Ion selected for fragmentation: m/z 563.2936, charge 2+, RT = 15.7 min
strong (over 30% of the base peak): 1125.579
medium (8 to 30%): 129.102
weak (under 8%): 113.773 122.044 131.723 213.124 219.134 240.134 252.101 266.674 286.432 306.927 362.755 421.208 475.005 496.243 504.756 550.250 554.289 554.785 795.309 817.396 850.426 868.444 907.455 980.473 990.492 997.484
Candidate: KEYEKTQTV
Chance of being right: 99%
Could also be: nothing close
Monoisotopic mass: 1124.5714 Da; Share of listed intensity explained: 82%; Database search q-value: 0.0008; From protein: Sarcolemmal membrane-associated protein (SLMAP, Q14BN4); Organism: Homo sapiens; Observed mass: 1124.573 Da; Order not shown by the fragments: K5-Q7
Assigned peaks: 219.134 (y2); 868.444 (y7); 997.484 (y8); 421.208 (b3); 550.250 (b4); 907.455 (b7); 504.756 (b8(2+)); 850.426 (y7-18); 240.134 (b2-18); 990.492 (b8-18); 496.243 (b8-17(2+)); 554.289 (precursor-18(2+)); 554.785 (precursor-17(2+)); 1125.579 (precursor)

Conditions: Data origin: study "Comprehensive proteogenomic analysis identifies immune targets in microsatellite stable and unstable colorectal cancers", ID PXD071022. The biological source of the sample is Homo sapiens. The sample: material: primary tumor tissue (large intestine); clinical group: mucinous adenocarcinoma; extract: HLA class I peptides (W6/32 immunoprecipitation). These are peptides measured without any protease digest. Acquired on Orbitrap Ascend.